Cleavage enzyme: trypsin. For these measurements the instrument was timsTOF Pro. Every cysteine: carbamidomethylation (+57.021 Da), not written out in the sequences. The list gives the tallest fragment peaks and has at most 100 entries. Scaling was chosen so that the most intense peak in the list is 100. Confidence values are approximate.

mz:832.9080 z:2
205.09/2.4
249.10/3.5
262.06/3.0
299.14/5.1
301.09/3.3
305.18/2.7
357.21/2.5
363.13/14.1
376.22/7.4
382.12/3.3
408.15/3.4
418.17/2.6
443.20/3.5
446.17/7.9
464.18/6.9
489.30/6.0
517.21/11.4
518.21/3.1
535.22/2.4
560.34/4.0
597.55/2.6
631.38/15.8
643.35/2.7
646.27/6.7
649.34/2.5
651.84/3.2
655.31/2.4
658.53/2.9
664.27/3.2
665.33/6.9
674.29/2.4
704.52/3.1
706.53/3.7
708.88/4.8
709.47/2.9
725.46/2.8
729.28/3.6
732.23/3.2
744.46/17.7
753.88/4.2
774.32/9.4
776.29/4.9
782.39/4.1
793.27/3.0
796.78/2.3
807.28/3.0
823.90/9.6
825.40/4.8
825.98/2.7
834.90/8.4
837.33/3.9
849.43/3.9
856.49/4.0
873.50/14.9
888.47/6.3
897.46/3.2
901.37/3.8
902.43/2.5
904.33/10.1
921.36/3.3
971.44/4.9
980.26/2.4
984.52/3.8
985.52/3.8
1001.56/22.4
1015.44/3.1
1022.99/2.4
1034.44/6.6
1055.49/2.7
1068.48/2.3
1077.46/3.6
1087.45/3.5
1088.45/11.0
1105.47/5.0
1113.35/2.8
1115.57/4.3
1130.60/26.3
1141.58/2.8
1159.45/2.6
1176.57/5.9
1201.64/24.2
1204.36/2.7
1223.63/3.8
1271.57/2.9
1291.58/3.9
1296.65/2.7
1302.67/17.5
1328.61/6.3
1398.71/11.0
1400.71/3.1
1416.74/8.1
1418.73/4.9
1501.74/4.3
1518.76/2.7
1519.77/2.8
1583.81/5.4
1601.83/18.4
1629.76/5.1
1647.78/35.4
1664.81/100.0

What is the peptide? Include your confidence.
1. M[Oxidation]TNTAEQEIAALASAK (almost certain)

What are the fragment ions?
ion	m/z
y3+ +SAK	305.18
y4+ +A	376.22
y5+ +L	489.30
y6+ +A	560.34
y7+ +A	631.38
y8+ +I	744.46
y9+ +E	873.50
y10+ +Q	1001.56
y11+ +E	1130.60
y12+ +A	1201.64
y13+ +T	1302.67
y13++	651.84
y14+ +N	1416.74
y14++	708.88
b3+ +M[Oxidation]TN	363.13
b4+ +T	464.18
b5+ +A	535.22
b6+ +E	664.27
b8+ +QE	921.36
b9+ +I	1034.44
b10+ +A	1105.47
y9-NH3+	856.49
y10-NH3+	984.52
y13-NH3++	643.35
y14-H2O+	1398.71
b3-CH4SO+	299.14
b4-H2O+	446.17
b5-H2O+	517.21
b7-H2O+	774.32
b8-NH3+	904.33
b10-NH3+	1088.45
precursor-H2O++	823.90
precursor+	1664.81
y10-NH3+ iso1	985.52

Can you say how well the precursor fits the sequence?
Calc. m/z 832.9116, error -4.4 ppm.

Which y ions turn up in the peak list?
y3, y4, y5, y6, y7, y8, y9, y10, y11, y12, y13 and y14.

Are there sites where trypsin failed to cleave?
None present.

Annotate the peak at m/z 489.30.
That peak, m/z 489.30, is y5+: the last 5 residues (LASAK), charge 1+.